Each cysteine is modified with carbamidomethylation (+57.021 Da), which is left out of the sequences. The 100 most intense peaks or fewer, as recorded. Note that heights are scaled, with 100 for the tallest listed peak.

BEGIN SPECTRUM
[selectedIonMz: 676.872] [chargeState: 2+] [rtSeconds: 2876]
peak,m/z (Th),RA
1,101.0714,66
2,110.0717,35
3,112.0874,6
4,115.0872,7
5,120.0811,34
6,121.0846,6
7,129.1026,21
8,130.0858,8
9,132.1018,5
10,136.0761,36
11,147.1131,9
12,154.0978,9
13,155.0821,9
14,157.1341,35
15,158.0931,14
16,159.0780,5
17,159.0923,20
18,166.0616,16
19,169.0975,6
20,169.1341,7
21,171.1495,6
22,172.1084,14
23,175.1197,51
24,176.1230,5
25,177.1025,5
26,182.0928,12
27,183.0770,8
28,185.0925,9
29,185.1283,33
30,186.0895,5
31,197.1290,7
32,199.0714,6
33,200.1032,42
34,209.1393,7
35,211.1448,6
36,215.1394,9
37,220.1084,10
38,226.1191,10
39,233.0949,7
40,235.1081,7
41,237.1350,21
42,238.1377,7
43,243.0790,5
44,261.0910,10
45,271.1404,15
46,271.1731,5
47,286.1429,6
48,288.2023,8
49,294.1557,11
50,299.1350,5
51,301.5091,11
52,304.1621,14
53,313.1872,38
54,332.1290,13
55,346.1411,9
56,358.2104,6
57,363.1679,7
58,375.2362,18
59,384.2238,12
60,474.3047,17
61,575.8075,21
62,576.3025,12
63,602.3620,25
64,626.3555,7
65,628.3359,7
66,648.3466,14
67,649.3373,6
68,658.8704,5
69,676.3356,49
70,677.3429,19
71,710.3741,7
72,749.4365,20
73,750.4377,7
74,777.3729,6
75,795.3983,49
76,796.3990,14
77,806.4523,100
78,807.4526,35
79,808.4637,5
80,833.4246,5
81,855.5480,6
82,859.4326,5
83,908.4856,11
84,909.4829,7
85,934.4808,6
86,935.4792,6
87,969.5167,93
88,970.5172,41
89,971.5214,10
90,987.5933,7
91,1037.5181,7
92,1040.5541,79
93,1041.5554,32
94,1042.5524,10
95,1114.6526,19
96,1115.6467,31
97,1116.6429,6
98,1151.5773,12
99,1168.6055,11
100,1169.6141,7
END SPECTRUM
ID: LAQAYGFQVSLR (confidence 99%)
Formula: C62H97N17O17; Monoisotopic mass: 1351.7248 Da; Matched intensity: 58%; Backbone bonds with an ion: 10 of 11; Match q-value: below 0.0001; Precursor neutral mass: 1351.729 Da
Explained peaks: 101.0714 [imm(Q)], 112.0874 [imm(R-NH3)], 120.0811 [imm(F)], 121.0846 [imm(F) iso1], 136.0761 [imm(Y)], 157.1341 [a2], 158.0931 [y1-NH3], 172.1084 [int(AQ-CO)], 175.1197 [y1], 176.1230 [y1 iso1], 185.1283 [b2], 200.1032 [int(AQ)], 235.1081 [int(AY)], 271.1404 [int(AQA)], 271.1731 [y2-NH3], 288.2023 [y2], 313.1872 [b3], 358.2104 [y3-NH3], 363.1679 [int(QAY)], 375.2362 [y3], 384.2238 [b4], 474.3047 [y4], 575.8075 [y10-H2O++], 602.3620 [y5], 749.4365 [y6], 750.4377 [y6 iso1], 806.4523 [y7], 807.4526 [y7 iso1], 969.5167 [y8], 970.5172 [y8 iso1], 971.5214 [y8 iso2], 1040.5541 [y9], 1041.5554 [y9 iso1], 1042.5524 [y9 iso2], 1151.5773 [y10-NH3], 1168.6055 [y10], 1169.6141 [y10 iso1]

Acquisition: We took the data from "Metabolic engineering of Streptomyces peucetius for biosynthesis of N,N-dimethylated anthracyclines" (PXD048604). Sample organism: Streptomyces peucetius subsp. caesius. Digest: trypsin. These are HCD spectra acquired on Q Exactive HF.